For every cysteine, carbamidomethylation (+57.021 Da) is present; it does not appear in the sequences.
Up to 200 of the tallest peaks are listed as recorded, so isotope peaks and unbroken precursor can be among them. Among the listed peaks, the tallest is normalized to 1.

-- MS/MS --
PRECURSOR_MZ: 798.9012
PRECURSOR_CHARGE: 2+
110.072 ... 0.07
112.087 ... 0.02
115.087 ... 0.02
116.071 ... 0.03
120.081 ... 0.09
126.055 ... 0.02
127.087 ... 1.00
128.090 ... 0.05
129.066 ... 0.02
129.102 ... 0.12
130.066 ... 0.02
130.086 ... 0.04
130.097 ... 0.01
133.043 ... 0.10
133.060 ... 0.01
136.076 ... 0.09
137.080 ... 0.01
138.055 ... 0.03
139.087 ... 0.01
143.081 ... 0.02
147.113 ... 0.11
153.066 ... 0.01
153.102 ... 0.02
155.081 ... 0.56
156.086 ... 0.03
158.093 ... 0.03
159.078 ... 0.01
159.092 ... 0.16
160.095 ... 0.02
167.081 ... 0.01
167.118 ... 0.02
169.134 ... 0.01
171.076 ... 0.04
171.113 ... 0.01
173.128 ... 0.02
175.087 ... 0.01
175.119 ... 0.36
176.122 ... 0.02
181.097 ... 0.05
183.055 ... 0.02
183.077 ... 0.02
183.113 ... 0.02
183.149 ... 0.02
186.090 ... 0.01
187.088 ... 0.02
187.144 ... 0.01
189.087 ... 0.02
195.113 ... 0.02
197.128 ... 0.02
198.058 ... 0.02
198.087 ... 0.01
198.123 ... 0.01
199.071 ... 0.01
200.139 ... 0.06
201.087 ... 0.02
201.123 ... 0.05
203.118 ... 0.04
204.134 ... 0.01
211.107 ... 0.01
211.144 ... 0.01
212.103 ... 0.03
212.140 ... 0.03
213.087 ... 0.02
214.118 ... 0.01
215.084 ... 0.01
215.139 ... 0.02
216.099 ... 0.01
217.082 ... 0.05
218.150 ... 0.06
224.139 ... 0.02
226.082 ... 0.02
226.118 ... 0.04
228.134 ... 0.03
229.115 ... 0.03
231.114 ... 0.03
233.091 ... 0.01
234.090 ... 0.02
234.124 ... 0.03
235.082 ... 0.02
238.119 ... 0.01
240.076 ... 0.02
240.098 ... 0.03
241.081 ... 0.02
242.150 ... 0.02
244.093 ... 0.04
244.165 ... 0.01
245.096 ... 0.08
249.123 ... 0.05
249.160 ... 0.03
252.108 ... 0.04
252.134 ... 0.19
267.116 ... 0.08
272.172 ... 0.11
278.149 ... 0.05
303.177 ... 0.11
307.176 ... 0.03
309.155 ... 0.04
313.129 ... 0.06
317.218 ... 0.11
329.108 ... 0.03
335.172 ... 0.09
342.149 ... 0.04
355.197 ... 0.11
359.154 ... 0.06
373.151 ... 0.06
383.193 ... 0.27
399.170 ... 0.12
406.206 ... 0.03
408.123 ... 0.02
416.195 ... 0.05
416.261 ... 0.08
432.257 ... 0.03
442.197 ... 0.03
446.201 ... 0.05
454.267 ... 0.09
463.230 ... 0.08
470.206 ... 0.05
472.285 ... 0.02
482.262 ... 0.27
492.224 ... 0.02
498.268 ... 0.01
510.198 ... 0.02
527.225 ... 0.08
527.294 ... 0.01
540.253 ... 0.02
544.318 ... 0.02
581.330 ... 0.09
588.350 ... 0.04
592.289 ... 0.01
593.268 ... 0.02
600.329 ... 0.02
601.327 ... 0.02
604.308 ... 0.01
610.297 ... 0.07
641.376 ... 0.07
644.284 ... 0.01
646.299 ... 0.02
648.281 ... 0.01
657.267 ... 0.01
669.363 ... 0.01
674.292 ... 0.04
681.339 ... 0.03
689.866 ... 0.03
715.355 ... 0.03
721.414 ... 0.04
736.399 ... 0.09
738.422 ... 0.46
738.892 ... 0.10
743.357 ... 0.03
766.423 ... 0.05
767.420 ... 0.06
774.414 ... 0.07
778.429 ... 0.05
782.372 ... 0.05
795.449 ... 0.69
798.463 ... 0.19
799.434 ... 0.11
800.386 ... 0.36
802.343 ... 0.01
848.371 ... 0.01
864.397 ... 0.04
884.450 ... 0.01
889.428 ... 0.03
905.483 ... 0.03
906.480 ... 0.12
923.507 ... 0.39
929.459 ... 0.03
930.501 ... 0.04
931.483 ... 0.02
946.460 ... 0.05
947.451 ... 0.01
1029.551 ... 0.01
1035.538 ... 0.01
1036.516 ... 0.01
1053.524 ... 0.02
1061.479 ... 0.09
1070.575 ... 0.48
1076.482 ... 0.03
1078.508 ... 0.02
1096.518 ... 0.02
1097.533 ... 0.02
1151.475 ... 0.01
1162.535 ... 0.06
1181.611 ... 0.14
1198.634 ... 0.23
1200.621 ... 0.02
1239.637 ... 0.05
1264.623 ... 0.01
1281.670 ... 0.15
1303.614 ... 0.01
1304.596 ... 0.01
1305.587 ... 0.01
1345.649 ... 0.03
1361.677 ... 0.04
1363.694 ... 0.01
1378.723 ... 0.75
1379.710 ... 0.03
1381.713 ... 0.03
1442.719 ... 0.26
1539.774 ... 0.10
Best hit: GPPM[Oxidation]QFQGPPQLQR (0.99)
Mods: oxidation on M4 | Elemental formula: C70H109N21O20S | Calculated mass: 1595.7878 Da | Bonds covered: 13 of 13 | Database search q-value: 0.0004 | Measured neutral mass: 1595.788 Da
Peaks accounted for:
a2 127.087
y12-CH4SO 1378.723
y7 795.449
b2 155.081
y9 1070.575
y6 738.422
y8 923.507
y1 175.119
y12 1442.719
y10 1198.634
b3 252.134
y11-CH4SO 1281.670
y10-NH3 1181.611
b4 399.170
y8-NH3 906.480
y2 303.177
y13 1539.774
b4-CH4SO 335.172
immonium F 120.081
internal PM[Oxidation] 245.096
b5 527.225
b5-CH4SO 463.230
y3 416.261
y5 641.376
b6-CH4SO 610.297
internal PM[Oxidation]Q 373.151
internal PPM[Oxidation]Q 470.206
a2 isotope 128.090
internal PPM[Oxidation] 342.149
internal PQ 226.118
b6 674.292
b3-H2O 234.124
b2 isotope 156.086
y1-NH3 158.093
b5-NH3 510.198
y1 isotope 176.122
internal PP-CO 167.118
internal PP 195.113
internal QL 242.150
a3 224.139
immonium R-NH3 112.087
y4 544.318
a6 646.299
internal PM[Oxidation]QFQ 648.281
y4-NH3 527.294
b6-NH3 657.267
internal PQ-CO 198.123

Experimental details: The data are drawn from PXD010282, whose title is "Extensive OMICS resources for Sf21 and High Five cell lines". Species in the dataset: Spodoptera frugiperda and Trichoplusia ni. Sample details: strain: Sf21; material: cells; extract: tryptic peptides, high pH reversed-phase prefractionated; method: MaxQuant Andromeda peak list, HCD FTMS. The proteins were cleaved with trypsin. Charge deconvolution was applied to those fragments whose charge was readable.